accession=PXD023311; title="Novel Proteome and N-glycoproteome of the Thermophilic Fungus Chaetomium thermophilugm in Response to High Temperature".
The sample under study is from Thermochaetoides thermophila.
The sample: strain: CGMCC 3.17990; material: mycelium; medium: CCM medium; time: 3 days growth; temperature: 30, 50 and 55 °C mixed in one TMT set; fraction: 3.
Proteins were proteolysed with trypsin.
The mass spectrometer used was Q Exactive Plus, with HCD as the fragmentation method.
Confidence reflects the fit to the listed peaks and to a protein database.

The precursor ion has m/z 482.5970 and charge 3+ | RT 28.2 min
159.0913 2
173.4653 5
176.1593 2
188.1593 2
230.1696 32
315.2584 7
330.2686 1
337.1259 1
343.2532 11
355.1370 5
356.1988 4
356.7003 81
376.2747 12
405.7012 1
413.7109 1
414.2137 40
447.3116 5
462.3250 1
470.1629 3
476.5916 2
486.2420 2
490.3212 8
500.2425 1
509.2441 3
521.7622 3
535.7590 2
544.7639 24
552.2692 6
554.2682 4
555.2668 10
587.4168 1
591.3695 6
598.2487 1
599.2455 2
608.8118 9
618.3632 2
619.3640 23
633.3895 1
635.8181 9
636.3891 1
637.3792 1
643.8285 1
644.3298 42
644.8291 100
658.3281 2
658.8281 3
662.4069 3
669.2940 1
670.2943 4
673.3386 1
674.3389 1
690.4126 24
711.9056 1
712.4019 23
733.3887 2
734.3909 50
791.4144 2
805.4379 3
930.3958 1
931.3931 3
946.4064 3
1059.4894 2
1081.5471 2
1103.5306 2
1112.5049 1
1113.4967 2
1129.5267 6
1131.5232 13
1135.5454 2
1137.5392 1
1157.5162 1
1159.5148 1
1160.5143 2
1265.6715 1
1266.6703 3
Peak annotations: none made
Putative peptide: no peptide assigned
Precursor neutral mass: 1444.769 Da